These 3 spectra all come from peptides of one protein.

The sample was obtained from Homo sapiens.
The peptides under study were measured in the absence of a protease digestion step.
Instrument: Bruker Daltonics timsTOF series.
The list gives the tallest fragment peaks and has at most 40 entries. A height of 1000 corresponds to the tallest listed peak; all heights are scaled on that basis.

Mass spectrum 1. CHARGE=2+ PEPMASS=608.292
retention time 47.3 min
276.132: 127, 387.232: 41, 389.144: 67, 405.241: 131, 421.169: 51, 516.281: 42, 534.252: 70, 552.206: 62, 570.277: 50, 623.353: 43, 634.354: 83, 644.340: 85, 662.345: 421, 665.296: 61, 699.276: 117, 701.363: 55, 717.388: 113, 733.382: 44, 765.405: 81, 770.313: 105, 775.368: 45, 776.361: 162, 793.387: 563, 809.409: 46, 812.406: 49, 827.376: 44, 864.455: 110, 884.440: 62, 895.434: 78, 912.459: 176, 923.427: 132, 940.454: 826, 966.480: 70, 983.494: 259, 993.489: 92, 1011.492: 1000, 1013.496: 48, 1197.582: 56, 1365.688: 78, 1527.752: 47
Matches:
1. KLYQEMFAW (99%)
Assignments: {"b_8": 1011.492, "b_7": 940.454, "b_6": 793.387, "b_5": 662.345, "a_8": 983.494, "a_7": 912.459, "b_6-NH3": 776.361, "b_7-NH3": 923.427, "y_2": 276.132, "b_8-H2O": 993.489, "b_5-H2O": 644.340, "a_5": 634.354, "int. LYQE": 534.252, "int. QEM": 389.144, "int. YQEM": 552.206, "int. YQE": 421.169, "b_6-H2O": 775.368, "b_4-NH3": 516.281, "b_3-H2O": 387.232}

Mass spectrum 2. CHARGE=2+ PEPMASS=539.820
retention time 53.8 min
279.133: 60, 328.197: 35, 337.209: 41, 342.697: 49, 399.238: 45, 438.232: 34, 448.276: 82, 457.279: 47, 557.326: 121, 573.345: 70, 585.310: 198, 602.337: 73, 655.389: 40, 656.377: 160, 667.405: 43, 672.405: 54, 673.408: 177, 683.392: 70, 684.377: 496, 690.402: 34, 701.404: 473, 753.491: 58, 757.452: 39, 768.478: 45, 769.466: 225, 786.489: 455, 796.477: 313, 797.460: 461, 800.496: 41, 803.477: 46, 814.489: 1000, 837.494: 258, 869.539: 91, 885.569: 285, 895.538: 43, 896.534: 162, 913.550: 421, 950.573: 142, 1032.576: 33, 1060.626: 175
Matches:
1. QLGRFVLVF (99%)
Assignments: {"b_7": 814.489, "b_6-NH3": 684.377, "b_6": 701.404, "b_7-NH3": 797.460, "a_7": 786.489, "b_8": 913.550, "b_7-H2O": 796.477, "a_8": 885.569, "y_7": 837.494, "b_5-NH3": 585.310, "a_6": 673.408, "b_8-NH3": 896.534, "y_8": 950.573, "b_8-H2O(2+)": 448.276, "b_5": 602.337, "b_6-H2O": 683.392, "b_6-NH3(2+)": 342.697, "b_8(2+)": 457.279, "b_7-NH3(2+)": 399.238, "b_8-H2O": 895.538}

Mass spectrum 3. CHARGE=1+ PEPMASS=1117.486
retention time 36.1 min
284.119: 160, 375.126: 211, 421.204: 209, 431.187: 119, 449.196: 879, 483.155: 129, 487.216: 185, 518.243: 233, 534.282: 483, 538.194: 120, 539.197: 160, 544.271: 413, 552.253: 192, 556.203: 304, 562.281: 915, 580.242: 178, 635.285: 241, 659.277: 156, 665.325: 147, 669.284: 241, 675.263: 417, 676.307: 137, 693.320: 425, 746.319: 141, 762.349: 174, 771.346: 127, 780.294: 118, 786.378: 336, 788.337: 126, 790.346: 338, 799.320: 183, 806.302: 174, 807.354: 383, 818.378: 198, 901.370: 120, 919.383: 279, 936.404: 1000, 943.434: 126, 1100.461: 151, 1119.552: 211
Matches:
1. ATEFIMNEY (99%)
Assignments: {"b_8": 936.404, "b_5": 562.281, "b_4": 449.196, "a_5": 534.282, "b_6": 693.320, "b_5-H2O": 544.271, "b_7": 807.354, "y_4": 556.203, "b_8-NH3": 919.383, "y_5": 669.284, "int. MNE": 375.126, "a_4": 421.204, "y_6-NH3": 799.320, "a_6": 665.325, "y_4-H2O": 538.194, "b_4-H2O": 431.187}

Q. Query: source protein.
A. Cytoplasmic dynein 1 heavy chain 1 (DYNC1H1, Q14204).